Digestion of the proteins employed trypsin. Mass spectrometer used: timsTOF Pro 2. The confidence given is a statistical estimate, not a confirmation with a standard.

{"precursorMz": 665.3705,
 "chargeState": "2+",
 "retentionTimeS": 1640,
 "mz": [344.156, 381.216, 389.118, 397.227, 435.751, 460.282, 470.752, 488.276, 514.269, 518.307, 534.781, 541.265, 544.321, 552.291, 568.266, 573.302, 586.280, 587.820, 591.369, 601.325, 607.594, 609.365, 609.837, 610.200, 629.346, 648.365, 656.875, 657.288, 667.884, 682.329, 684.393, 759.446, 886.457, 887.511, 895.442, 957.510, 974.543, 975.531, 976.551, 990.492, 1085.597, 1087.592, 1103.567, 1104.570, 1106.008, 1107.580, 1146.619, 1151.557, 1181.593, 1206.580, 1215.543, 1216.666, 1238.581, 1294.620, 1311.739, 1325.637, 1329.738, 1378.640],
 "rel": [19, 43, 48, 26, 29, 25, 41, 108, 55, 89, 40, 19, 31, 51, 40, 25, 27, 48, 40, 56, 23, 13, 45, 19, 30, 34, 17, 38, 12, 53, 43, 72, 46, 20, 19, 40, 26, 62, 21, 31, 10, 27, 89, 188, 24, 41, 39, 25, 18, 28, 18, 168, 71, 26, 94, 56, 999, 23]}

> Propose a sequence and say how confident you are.
LLESQLQSQKR - 99%

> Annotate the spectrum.
* 518.307 = y4
* 759.446 = y6
* 887.511 = y7
* 974.543 = y8
* 1103.567 = y9
* 552.291 = y9(2+)
* 1216.666 = y10
* 684.393 = b6
* 629.346 = y5-NH3
* 435.751 = y7-NH3(2+)
* 957.510 = y8-NH3
* 656.875 = p-NH3(2+)

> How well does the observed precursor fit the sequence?
The calculated m/z comes out at 665.3779, for an error of -11.1 ppm.